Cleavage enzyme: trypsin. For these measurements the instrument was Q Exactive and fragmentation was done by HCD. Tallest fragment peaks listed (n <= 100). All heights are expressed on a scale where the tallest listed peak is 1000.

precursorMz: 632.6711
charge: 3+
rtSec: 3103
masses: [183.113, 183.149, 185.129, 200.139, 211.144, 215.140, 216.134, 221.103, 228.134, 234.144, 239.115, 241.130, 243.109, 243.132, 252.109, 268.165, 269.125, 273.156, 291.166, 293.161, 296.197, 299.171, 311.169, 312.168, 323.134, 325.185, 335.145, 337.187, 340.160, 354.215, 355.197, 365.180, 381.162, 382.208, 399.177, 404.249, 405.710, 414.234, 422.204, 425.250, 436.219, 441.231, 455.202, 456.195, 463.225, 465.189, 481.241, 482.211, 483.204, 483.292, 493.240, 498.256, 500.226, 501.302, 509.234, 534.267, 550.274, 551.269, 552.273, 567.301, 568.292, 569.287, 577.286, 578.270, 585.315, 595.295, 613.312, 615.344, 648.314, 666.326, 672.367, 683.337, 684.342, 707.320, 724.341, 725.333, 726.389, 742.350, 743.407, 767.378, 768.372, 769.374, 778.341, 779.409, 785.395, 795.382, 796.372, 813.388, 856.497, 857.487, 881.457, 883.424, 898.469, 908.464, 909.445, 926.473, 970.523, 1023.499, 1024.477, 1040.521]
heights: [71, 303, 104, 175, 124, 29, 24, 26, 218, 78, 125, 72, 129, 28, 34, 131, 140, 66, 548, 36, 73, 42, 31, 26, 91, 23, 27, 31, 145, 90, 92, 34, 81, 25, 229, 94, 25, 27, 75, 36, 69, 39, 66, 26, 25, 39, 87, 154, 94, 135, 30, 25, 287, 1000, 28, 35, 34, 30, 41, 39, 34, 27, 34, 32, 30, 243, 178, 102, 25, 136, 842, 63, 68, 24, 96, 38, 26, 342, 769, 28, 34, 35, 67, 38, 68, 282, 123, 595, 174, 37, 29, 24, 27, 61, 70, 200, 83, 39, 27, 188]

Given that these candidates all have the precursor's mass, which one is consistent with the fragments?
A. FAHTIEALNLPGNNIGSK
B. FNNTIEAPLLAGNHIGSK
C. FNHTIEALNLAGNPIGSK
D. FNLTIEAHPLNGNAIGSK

C. b and y ion matches: 3 for A, 3 for B, 16 for C and 5 for D.

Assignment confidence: 99%
Marked peaks: 234.144 is y2, 291.166 is y3, 404.249 is y4, 501.302 is y5, 615.344 is y6, 672.367 is y7, 743.407 is y8, 856.497 is y9, 970.523 is y10, 399.177 is b3, 500.226 is b4, 613.312 is b5, 742.350 is b6, 813.388 is b7, 926.473 is b8, 1040.521 is b9, 216.134 is y2-18, 273.156 is y3-18, 483.292 is y5-18, 299.171 is y6-18(2+), 381.162 is b3-18, 482.211 is b4-18, 483.204 is b4-17, 595.295 is b5-18, 724.341 is b6-18, 725.333 is b6-17, 795.382 is b7-18, 908.464 is b8-18, 909.445 is b8-17, 1023.499 is b9-17, 568.292 is b10-18(2+), 585.315 is a5, 785.395 is a7, 183.149 is internal-PI-28, 185.129 is internal-AL, 200.139 is internal-LN-28, 211.144 is internal-PI, 215.140 is internal-TI, 221.103 is internal-HT-18, 228.134 is internal-LN, 239.115 is internal-HT, 243.109 is internal-AGN, 243.132 is internal-IE, 252.109 is internal-NH, 268.165 is internal-PIG, 269.125 is internal-GNP, 325.185 is internal-NPI, 340.160 is internal-AGNP, 355.197 is internal-PIGS, 382.208 is internal-GNPI, 481.241 is internal-HTIE